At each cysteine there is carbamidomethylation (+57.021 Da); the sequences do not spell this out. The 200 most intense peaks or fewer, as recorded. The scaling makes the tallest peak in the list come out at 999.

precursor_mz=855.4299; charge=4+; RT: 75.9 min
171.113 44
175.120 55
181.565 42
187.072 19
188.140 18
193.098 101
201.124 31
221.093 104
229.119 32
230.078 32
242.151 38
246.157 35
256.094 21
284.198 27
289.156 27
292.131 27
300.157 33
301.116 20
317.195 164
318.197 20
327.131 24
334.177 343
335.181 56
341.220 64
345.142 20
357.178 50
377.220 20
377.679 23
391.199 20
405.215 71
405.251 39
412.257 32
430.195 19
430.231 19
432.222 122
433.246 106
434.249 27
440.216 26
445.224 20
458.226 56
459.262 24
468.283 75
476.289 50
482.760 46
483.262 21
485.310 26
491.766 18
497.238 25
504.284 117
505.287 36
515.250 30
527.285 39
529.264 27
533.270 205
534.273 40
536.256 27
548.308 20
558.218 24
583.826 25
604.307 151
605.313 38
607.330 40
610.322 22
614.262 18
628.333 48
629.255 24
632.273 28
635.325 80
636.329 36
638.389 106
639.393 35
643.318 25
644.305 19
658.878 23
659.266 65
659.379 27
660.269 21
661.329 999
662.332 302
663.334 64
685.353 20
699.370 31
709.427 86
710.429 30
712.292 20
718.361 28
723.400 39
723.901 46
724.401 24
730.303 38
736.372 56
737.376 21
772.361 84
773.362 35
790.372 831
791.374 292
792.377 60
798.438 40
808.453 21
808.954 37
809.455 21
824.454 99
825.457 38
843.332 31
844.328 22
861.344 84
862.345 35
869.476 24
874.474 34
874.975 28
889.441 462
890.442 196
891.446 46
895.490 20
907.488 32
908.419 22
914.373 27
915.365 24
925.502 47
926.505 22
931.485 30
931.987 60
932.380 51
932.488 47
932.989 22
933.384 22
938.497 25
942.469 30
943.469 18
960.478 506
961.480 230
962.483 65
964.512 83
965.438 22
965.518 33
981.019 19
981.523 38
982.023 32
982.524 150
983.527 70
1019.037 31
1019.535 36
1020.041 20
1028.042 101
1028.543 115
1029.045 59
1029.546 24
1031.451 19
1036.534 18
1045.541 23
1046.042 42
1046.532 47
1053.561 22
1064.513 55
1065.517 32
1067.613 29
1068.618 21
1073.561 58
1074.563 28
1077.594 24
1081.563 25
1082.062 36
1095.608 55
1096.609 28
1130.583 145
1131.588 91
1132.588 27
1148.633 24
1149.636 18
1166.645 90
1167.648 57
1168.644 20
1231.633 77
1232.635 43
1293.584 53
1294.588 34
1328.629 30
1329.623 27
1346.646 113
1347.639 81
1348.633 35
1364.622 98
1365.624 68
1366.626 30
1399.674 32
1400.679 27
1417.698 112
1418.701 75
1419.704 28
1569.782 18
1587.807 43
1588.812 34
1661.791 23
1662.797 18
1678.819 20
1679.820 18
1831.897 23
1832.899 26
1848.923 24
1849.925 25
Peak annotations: [(661.329, "y7"), (790.372, "y8"), (960.478, "y10"), (889.441, "y9"), (334.177, "b3"), (662.332, "y7 isotope"), (791.374, "y8 isotope"), (961.480, "y10 isotope"), (533.270, "y5"), (890.442, "y9 isotope"), (317.195, "y3"), (604.307, "y6"), (1130.583, "y12"), (432.222, "y4"), (504.284, "b5"), (1028.543, "y20^2+ isotope"), (1417.698, "y15"), (433.246, "b4"), (638.389, "int(PSLK[Acetyl]K[Acetyl])"), (221.093, "b2"), (193.098, "a2"), (1028.042, "y20^2+"), (1364.622, "b14"), (1131.588, "y12 isotope"), (709.427, "int(PSLK[Acetyl]K[Acetyl]A)"), (772.361, "y8-H2O"), (635.325, "b6"), (1231.633, "y13"), (468.283, "int(PSLK[Acetyl])"), (1418.701, "y15 isotope"), (1365.624, "b14 isotope"), (962.483, "y10 2nd isotope"), (341.220, "int(K[Acetyl]K[Acetyl])"), (663.334, "y7 2nd isotope"), (792.377, "y8 2nd isotope"), (1029.045, "y20^2+ 2nd isotope"), (1073.561, "y11"), (335.181, "b3 isotope"), (458.226, "int(K[Acetyl]ADT)"), (736.372, "b7"), (1064.513, "b11"), (175.120, "y1"), (1293.584, "b13"), (476.289, "a5"), (357.178, "int(K[Acetyl]AD)"), (891.446, "y9 2nd isotope"), (171.113, "int(VA)"), (1587.807, "y16"), (1232.635, "y13 isotope"), (534.273, "y5 isotope"), (607.330, "a6"), (405.251, "a4"), (527.285, "int(K[Acetyl]K[Acetyl]AD)"), (605.313, "y6 isotope"), (242.151, "int(K[Acetyl]A)"), (1019.535, "y20-H2O^2+ isotope"), (636.329, "b6 isotope"), (505.287, "b5 isotope"), (246.157, "y2"), (639.393, "int(PSLK[Acetyl]K[Acetyl]) isotope"), (773.362, "y8-H2O isotope"), (1588.812, "y16 isotope"), (1294.588, "b13 isotope"), (300.157, "int(AVE)"), (412.257, "int(K[Acetyl]K[Acetyl]A)"), (1065.517, "b11 isotope"), (1399.674, "y15-H2O"), (229.119, "int(VE)"), (230.078, "int(ND)"), (1019.037, "y20-H2O^2+"), (201.124, "int(SL)"), (1366.626, "b14 2nd isotope"), (942.469, "y10-H2O"), (710.429, "int(PSLK[Acetyl]K[Acetyl]A) isotope"), (1419.704, "y15 2nd isotope"), (718.361, "b7-H2O"), (1074.563, "y11 isotope"), (1132.588, "y12 2nd isotope"), (284.198, "int(LK[Acetyl])"), (434.249, "b4 isotope"), (1400.679, "y15-H2O isotope"), (1832.899, "b18 isotope"), (643.318, "y7-H2O"), (1029.546, "y20^2+ 3rd isotope"), (1831.897, "b18"), (1661.791, "b17"), (965.438, "b10"), (908.419, "b9"), (737.376, "b7 isotope"), (445.224, "y9^2+"), (345.142, "int(ADTG)"), (318.197, "y3 isotope"), (1020.041, "y20-H2O^2+ 2nd isotope"), (301.116, "int(NDA)"), (187.072, "int(DA)"), (644.305, "y7-NH3"), (943.469, "y10-H2O isotope"), (1569.782, "y16-H2O"), (1662.797, "b17 isotope")]
Best candidate: GYLVAMTGDGVNDAPSLK[Acetyl]K[Acetyl]ADTGIAVEGATDAAR
Confidence in the match: 0.90
PTMs: acetylation on K18 and acetylation on K19; Monoisotopic mass: 3417.6722 Da; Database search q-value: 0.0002; Neutral mass: 3417.690 Da; Stretches of unproven order: G1-Y2, G8-D9, N12-D13, P15-L17, A20-D21

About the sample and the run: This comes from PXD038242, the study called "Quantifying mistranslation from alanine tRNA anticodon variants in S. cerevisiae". Species of origin: Saccharomyces cerevisiae. Recorded for this sample: material: cells; medium: medium lacking leucine and uracil. Proteolysis was carried out with trypsin. For these measurements the instrument was Orbitrap Eclipse and fragmentation was done by HCD.